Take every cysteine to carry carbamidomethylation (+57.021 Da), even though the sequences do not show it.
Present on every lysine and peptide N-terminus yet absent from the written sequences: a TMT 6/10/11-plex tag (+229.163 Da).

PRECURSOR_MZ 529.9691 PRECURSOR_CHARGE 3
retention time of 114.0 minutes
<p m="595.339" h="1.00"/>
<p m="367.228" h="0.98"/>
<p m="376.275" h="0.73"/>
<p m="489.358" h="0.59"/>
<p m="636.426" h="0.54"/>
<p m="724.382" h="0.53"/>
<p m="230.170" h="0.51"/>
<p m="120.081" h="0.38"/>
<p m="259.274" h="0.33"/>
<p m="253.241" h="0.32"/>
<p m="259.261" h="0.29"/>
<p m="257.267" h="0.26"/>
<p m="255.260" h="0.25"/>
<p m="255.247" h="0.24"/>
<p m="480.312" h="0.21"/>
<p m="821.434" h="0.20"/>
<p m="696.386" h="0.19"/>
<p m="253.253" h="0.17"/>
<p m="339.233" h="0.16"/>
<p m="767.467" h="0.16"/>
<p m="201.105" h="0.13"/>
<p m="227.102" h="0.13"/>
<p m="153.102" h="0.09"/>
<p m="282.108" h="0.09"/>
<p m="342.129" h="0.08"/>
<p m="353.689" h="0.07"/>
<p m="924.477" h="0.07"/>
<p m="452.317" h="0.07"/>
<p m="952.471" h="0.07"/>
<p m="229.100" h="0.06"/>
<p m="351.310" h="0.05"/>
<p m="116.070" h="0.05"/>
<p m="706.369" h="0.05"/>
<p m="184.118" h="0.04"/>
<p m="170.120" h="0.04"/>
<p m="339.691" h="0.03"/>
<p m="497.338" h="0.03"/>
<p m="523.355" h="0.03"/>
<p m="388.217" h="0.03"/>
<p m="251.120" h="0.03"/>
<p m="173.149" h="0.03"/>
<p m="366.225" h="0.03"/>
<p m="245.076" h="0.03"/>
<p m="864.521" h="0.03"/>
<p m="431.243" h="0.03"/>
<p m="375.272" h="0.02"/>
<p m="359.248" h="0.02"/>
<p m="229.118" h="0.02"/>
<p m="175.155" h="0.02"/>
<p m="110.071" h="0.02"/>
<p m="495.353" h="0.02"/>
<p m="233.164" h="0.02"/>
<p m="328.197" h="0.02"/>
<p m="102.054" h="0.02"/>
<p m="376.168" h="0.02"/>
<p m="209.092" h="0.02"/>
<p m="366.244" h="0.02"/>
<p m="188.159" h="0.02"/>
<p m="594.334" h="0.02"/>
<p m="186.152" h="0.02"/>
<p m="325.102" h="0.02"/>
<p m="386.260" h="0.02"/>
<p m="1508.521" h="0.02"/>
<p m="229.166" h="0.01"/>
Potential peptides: {"HIDEPMFLK": "99%"}
Modifications: only the fixed ones | Molecular formula: C68[13C]8H120N14[15N]2O18S | Monoisotopic mass: 1586.8896 Da | Backbone bonds with an ion: 8 of 8 | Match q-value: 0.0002 | Protein's organism: Mytilus galloprovincialis | Order not shown by the fragments: none
Peak labels:
376.275	y1
489.358	y2
636.426	y3
767.467	y4
864.521	y5
367.228	b1
184.118	b1^2+
480.312	b2
595.339	b3
724.382	b4
821.434	b5
952.471	b6
359.248	y1-NH3
706.369	b4-H2O
353.689	b4-H2O^2+
339.233	a1
452.317	a2
696.386	a4
924.477	a6
201.105	PM-CO internal
209.092	EP-H2O internal
227.102	EP internal
229.100	PM internal
229.118	ID internal
245.076	DE internal
342.129	DEP internal
376.168	PMF internal
102.054	imm. E
110.071	imm. H
120.081	imm. F
230.170	whole tag

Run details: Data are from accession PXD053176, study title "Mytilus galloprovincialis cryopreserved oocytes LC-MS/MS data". Organism: Mytilus galloprovincialis. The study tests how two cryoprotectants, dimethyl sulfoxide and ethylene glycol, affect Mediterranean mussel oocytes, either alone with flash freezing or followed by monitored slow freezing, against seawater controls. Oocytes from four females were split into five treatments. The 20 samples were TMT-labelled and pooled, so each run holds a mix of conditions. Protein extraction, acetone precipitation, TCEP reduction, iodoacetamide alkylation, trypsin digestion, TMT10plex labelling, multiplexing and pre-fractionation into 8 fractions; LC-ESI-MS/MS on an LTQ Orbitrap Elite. Experimental condition: material: oocytes; multiplexed conditions: seawater control, DMSO 1.5 M, ethylene glycol 1.5 M, each cryoprotectant with flash freezing or monitored slow freezing; fraction: 5. Protein cleavage by trypsin. Acquisition was done on LTQ Orbitrap Elite.